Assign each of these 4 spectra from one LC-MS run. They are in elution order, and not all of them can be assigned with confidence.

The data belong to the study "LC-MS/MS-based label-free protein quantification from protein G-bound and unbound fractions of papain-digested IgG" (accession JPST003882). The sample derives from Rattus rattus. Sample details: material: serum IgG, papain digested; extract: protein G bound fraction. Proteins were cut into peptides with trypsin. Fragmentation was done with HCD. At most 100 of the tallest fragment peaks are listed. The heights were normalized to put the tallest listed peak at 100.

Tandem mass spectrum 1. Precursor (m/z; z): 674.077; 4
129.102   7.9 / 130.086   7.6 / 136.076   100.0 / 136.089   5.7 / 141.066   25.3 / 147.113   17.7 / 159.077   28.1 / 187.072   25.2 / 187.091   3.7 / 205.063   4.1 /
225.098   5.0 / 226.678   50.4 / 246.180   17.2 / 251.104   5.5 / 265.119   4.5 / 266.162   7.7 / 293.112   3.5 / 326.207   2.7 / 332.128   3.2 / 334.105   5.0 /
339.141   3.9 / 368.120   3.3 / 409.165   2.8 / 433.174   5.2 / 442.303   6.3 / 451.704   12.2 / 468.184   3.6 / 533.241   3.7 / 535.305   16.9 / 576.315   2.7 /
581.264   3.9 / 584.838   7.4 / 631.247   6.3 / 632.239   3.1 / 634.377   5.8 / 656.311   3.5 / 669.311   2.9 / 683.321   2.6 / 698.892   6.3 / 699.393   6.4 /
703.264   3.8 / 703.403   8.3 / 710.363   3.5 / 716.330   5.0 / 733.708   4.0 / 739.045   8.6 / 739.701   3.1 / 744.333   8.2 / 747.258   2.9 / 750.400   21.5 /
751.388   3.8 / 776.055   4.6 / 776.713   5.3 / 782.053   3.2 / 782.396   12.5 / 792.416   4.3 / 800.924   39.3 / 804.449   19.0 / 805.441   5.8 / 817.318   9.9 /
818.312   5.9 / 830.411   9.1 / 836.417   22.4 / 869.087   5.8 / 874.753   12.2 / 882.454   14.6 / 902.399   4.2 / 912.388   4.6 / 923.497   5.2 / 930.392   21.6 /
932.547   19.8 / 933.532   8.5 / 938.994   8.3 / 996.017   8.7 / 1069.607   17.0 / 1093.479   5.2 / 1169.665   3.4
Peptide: ADYESHNLYTCEVVHKTSSSPVVK
Match confidence: very high, 99%
Fragment ions:
129.10	y1-H2O
130.09	y1-NH3
136.08	imm. Y
147.11	y1
159.08	a2
187.07	b2
205.06	int TC
225.10	int SH
246.18	y2
265.12	int YT
266.16	int HK
293.11	int YE
332.13	b3-H2O
334.11	int TCE
339.14	int SHN
409.17	b7++
433.17	int TCEV
442.30	y4
468.18	int ESHN
535.31	y10++
576.32	y11-NH3++
584.84	y11++
634.38	y12++
698.89	y13++
699.39	y13++ iso1
703.26	b6
703.40	y7
739.05	y20+++
750.40	y14++
782.05	y21+++
792.42	y15-NH3++
800.92	y15++
804.45	y8
817.32	b7
836.42	y22+++
874.75	y23+++
882.45	y16++
902.40	a8
912.39	b8-H2O
930.39	b8
932.55	y9
938.99	y17++
996.02	y18++
1069.61	y10
1093.48	b9

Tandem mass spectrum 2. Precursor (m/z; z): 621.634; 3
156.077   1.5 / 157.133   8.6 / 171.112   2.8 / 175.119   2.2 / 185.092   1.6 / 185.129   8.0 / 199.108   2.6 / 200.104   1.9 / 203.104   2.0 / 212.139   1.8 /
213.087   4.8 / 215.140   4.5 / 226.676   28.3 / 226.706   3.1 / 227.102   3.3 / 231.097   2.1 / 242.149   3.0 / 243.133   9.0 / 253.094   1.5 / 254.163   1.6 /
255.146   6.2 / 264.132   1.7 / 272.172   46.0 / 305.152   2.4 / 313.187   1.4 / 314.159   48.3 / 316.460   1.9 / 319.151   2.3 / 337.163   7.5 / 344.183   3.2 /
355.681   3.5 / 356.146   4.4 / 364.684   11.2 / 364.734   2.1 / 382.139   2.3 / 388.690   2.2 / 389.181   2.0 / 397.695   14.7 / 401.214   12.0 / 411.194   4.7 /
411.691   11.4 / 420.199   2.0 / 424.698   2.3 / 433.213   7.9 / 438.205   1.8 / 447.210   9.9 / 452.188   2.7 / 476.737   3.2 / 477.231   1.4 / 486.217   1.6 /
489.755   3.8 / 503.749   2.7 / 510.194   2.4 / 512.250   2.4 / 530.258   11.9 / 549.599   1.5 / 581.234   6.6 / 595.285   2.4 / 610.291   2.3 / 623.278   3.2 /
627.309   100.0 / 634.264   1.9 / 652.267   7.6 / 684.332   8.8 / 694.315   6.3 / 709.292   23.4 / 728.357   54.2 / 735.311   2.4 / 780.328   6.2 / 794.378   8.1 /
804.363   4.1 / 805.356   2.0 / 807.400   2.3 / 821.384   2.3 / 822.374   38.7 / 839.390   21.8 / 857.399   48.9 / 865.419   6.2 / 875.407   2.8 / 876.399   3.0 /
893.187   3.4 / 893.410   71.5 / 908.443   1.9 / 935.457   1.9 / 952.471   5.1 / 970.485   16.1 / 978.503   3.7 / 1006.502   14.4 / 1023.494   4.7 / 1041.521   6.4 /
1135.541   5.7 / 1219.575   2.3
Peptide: no peptide assigned

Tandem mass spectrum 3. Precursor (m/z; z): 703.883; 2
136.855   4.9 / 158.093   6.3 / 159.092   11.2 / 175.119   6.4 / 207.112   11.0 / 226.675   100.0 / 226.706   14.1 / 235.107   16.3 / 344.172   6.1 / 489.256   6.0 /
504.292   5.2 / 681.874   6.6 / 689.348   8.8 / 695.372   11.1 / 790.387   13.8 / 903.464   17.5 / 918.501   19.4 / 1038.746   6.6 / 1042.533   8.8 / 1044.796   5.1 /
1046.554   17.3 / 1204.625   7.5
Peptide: SFLRLTAEQWR
Match confidence: very high, 99%
Fragment ions:
158.09	y1-NH3
159.09	imm. W
175.12	y1
207.11	a2
235.11	b2
344.17	y2-NH3
489.26	y3
504.29	b4
695.37	p-NH3++
790.39	y6
903.46	y7
918.50	b8
1042.53	y8-NH3
1046.55	b9

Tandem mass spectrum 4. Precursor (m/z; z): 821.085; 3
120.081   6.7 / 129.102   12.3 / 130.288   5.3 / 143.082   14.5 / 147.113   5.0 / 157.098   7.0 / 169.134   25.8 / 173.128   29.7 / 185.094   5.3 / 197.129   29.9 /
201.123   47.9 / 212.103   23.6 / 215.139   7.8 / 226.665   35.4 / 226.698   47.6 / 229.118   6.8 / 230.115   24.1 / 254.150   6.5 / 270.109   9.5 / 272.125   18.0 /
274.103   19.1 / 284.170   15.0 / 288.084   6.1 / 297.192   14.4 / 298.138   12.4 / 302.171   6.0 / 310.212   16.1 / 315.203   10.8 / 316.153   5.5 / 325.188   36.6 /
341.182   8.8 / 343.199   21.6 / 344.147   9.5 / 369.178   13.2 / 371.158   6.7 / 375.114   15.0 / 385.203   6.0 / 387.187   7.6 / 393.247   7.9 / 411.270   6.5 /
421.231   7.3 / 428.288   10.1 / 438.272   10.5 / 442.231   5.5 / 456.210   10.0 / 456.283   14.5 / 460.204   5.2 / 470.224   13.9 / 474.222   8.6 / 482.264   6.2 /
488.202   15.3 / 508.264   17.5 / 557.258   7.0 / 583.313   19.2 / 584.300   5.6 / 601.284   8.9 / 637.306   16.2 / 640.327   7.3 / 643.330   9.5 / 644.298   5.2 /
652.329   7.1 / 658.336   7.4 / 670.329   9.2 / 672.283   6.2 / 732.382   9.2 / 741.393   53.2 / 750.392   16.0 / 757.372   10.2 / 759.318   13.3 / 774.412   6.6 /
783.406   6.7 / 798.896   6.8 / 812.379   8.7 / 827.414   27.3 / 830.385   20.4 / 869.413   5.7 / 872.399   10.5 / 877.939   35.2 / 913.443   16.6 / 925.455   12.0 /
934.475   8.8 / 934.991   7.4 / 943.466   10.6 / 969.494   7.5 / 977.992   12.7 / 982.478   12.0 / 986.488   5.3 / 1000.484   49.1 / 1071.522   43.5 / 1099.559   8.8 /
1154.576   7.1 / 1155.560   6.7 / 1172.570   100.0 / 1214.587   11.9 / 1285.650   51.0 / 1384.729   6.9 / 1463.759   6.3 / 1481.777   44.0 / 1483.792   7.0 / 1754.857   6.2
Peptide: no peptide assigned